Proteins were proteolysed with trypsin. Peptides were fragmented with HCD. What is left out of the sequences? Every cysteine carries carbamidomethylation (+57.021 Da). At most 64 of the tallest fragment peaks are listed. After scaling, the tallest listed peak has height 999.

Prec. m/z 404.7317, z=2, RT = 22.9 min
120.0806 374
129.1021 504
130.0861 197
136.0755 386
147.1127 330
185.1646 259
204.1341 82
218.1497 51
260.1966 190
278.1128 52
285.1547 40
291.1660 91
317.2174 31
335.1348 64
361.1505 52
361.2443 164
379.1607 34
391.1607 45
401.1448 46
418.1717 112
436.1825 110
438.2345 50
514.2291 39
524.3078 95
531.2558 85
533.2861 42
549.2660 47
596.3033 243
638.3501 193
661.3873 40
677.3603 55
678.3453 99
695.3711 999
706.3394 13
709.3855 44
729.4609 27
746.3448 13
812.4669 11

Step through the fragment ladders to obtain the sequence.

The precursor at m/z 404.7317, charge 2+, has a neutral mass of 807.449 Da.

The y series is read from the C-terminus and starts from water plus a proton (19.018):
y1 147.1127: +128.0949 = K
y2 260.1966: +113.0839 = L/I
y3 361.2443: +101.0477 = T
y4 524.3078: +163.0635 = Y
y5 638.3501: +114.0423 = N
y6 695.3711: +57.0210 = G
Difference between MH+ and the last y ion: 113.09 = L/I

The b-ion series, read from the N-terminus, with a start of 1.007 (one proton):
b ion 285.1547: +284.1474 = maybe Q + R; order not shown
b ion 549.2660: +264.1113 = maybe T + Y; order not shown
How far from the last b ion to MH+ minus water? 241.18 = maybe K + L/I; order not shown

Matched to LGNYTLK, 807.449 Da calc. The mass differences alone cannot distinguish L from I.

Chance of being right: 99%
Assigned peaks: 147.1127 -> y1 | 260.1966 -> y2 | 361.2443 -> y3 | 524.3078 -> y4 | 638.3501 -> y5 | 695.3711 -> y6 | 285.1547 -> b3 | 549.2660 -> b5 | 129.1021 -> y1-H2O | 130.0861 -> y1-NH3 | 677.3603 -> y6-H2O | 678.3453 -> y6-NH3 | 531.2558 -> b5-H2O | 278.1128 -> internal NY | 335.1348 -> internal GNY | 361.1505 -> internal NYT-H2O | 379.1607 -> internal NYT | 436.1825 -> internal GNYT | 136.0755 -> immonium Y